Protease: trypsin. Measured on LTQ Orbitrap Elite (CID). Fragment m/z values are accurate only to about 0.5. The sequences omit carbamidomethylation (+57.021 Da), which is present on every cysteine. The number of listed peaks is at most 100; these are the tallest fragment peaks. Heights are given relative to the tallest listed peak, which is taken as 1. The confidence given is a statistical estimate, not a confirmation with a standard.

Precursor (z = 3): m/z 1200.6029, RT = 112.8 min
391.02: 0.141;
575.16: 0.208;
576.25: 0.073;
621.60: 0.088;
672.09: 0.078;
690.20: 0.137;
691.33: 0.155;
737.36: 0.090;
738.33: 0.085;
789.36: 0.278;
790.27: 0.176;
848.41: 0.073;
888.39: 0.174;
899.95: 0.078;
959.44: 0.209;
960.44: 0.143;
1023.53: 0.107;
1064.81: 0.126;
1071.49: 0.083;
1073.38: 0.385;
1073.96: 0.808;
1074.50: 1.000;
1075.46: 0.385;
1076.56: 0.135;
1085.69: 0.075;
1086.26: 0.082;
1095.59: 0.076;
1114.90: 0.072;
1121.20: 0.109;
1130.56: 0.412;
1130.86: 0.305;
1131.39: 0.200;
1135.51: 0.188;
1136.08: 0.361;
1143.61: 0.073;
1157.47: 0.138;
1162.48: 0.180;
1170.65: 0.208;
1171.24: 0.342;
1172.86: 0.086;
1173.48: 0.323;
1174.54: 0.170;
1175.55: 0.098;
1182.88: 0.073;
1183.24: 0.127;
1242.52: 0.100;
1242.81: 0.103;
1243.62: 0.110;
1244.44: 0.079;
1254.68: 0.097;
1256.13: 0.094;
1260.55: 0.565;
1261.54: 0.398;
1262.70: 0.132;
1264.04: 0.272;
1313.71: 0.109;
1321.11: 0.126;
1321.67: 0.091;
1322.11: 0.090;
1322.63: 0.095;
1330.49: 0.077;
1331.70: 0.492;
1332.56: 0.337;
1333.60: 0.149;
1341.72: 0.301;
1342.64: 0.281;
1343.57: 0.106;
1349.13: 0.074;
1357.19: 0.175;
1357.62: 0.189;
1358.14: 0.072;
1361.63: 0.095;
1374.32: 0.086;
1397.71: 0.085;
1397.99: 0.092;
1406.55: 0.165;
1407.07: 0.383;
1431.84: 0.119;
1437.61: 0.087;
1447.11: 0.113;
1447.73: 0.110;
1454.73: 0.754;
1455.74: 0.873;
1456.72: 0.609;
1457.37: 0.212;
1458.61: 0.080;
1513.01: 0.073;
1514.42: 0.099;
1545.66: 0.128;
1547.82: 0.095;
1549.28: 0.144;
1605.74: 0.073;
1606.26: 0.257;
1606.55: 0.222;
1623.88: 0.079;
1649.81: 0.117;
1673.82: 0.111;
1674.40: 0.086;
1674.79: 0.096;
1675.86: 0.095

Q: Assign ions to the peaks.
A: 391.02 y3 +SER; 575.16 y5 +AI; 690.20 y6 +D; 789.36 y7 +V; 888.39 y8 +V; 959.44 y9 +A; 1074.50 y10 +D; 1173.48 y11 +V; 1260.55 y12 +S; 1331.70 y13 +A; 1545.66 y15 +DV; 1674.79 y16 +E; 1073.96 y20^2+; 737.36 b7; 1095.59 b11; 1341.72 b13 +FV; 1454.73 b14 +L; 1085.69 b20^2+; 1135.51 b21^2+ +V; 1264.04 b24^2+ +ASV; 1321.11 b25^2+ +D; 1455.74 b28^2+ +AVV; 1513.01 b29^2+ +D; 1605.74 b31^2+ +AI; 1254.68 b24-H2O^2+; 1170.65 b22^2+ or y22-H2O^2+; 1242.52 b12 or y12-H2O; 1313.71 a13 or y13-H2O; 576.25 y5 isotope; 790.27 y7 isotope; 960.44 y9 isotope; 1075.46 y10 isotope; 1174.54 y11 isotope; 1261.54 y12 isotope; 1332.56 y13 isotope; 1342.64 b13 isotope; 1675.86 y16 isotope

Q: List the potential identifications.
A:
1. VRPLAAEVGSDFVLPCDVEDVASVDAVVDAISER (confident)

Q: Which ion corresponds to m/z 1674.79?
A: That peak, m/z 1674.79, is y16: the last 16 residues (EDVASVDAVVDAISER), charge 1+.